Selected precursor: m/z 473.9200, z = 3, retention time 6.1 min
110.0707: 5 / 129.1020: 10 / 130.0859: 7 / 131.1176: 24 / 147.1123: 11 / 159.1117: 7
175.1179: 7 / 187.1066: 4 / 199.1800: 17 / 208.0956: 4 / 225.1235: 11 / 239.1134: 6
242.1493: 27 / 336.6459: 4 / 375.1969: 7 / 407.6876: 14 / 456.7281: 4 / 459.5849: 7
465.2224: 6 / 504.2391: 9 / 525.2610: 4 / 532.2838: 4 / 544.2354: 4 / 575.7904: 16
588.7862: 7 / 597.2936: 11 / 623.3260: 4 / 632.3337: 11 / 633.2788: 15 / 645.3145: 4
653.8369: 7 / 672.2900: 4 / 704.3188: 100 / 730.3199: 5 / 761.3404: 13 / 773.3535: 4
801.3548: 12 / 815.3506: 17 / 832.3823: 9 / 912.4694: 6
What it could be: not identified

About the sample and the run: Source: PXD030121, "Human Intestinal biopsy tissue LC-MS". The sample analysed here came from Homo sapiens. Sample conditions: material: colon biopsy tissue; clinical group: severe ulcerative colitis; treatment: none (no infliximab history). Proteins were cut into peptides with trypsin. These are HCD spectra acquired on Orbitrap Exploris 480.